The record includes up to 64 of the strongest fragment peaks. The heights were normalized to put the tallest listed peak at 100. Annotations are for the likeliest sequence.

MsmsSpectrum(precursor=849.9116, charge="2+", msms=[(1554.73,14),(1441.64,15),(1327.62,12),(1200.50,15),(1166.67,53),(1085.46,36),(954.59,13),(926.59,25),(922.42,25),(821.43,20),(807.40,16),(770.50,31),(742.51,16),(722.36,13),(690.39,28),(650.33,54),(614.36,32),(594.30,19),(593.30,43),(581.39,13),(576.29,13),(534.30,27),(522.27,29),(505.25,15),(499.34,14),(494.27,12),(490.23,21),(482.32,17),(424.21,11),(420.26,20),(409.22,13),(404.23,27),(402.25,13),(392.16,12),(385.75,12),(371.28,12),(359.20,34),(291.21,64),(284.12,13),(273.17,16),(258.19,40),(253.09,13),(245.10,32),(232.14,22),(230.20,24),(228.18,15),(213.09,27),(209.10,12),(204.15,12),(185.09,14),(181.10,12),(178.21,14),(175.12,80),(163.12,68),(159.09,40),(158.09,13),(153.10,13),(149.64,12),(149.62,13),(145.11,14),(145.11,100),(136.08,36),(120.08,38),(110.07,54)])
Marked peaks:
136.08  imm Y
145.11  tag ion
158.09  y1-NH3
175.12  y1
230.20  a1
258.19  b1
371.28  b2
490.23  y4
499.34  b3
614.36  b4
1085.46  y9
1200.50  y10
1441.64  y12
Peptide candidates:
1) [iTRAQ4plex]-LLQDYTAMENSNR (99%)
Molecular formula: C68[13C]3H115N20[15N]O25S | Calculated monoisotopic mass: 1697.8165 Da | Share of listed intensity explained: 27% | Protein match: FAD-dependent oxidoreductase domain-containing protein 2 (Foxred2, Q3USW5) | Neutral mass: 1697.809 Da | Residues whose order the peaks leave open: Y5-E9, N10-N12

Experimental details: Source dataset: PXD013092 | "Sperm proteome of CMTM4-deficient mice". The sample under study is from Mus musculus. Recorded for this sample: material: sperm; itraq mix: Cmtm4 knockout and wild type. The digest was prepared with trypsin. The mass spectrometer used for acquisition was Q Exactive.